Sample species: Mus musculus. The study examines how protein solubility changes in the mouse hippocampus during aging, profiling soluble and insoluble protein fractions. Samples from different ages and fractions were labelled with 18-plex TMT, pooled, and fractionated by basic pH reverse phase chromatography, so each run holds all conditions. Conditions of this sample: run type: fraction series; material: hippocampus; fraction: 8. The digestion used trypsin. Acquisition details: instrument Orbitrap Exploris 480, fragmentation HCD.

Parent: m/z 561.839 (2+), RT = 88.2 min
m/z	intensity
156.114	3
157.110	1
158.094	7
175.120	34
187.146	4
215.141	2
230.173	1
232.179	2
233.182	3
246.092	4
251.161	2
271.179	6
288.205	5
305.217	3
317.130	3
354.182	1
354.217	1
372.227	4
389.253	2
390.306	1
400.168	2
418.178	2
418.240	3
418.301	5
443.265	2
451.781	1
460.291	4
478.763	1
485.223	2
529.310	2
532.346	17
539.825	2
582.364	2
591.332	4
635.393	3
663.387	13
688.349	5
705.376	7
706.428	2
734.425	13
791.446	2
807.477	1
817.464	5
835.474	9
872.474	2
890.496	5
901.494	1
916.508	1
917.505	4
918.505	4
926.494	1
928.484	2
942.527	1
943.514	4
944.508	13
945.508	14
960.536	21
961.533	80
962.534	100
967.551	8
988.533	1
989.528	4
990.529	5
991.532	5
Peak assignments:
mz,ion
175.120,y_1
288.205,y_2
389.253,y_3
460.291,y_4
591.332,y_5
705.376,y_6
418.301,b_1
532.346,b_2
663.387,b_3
734.425,b_4
835.474,b_5
157.110,y_1-H2O
158.094,y_1-NH3
271.179,y_2-NH3
372.227,y_3-NH3
443.265,y_4-NH3
688.349,y_6-NH3
817.464,b_5-H2O
390.306,a_1
635.393,a_3
706.428,a_4
807.477,a_5
317.130,internal-NMA
418.178,internal-NMAT
305.217,whole tag
Best match: (tmtpro)-LNMATLR (99%)
Mods: a TMTpro tag on the N-terminus | Molecular formula: C42[13C]7H88N12[15N]2O13S | Calculated monoisotopic mass: 1121.6552 Da | Explained intensity: 33% | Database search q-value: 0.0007 | Protein: ATP-dependent RNA helicase A (Dhx9, O70133) | Position in protein: 947-953 | Protein's organism: Mus musculus | Neutral mass: 1121.663 Da | Stretches of unproven order: none